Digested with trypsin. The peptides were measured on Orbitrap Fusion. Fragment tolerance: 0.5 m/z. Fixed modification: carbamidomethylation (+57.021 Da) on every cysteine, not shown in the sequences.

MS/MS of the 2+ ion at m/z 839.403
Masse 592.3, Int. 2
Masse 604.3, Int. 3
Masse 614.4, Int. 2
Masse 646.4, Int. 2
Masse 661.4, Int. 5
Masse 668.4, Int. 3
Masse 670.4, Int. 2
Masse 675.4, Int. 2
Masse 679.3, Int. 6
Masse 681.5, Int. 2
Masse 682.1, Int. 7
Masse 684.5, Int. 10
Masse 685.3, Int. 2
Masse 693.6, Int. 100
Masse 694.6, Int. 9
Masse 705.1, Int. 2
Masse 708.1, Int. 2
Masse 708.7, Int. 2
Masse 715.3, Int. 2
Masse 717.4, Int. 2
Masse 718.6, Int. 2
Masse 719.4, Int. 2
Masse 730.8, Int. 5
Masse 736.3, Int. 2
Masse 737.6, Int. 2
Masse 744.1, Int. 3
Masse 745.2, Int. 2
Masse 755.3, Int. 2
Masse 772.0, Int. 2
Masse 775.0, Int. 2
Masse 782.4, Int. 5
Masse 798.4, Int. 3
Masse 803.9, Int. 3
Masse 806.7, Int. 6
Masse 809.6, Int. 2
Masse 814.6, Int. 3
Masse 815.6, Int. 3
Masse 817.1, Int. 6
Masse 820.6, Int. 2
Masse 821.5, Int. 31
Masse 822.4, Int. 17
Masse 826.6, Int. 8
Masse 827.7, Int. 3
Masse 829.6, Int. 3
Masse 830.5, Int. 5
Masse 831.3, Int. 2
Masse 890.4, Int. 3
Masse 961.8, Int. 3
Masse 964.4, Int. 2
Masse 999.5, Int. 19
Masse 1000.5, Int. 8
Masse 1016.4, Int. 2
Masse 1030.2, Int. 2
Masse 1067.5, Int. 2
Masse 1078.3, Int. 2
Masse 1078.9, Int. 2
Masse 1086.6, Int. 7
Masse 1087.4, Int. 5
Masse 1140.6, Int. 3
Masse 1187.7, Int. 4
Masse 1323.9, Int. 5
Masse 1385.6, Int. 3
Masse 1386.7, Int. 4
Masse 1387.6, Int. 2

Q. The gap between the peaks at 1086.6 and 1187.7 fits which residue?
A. Measured gap 101.1 versus residue mass 101.0: a match to threonine (T).

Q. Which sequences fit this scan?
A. YEPTTSPANLENDVK
P(correct): 99%

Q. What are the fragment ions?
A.
ion	m/z
y_5	604.3
y_6	717.4
y_9	999.5
y_10	1086.6
y_11	1187.7
y_13	1385.6
y_13(2+)	693.6
b_6	679.3
y_13-18(2+)	684.5
b_6-18	661.4
y_9 isotope	1000.5
y_10 isotope	1087.4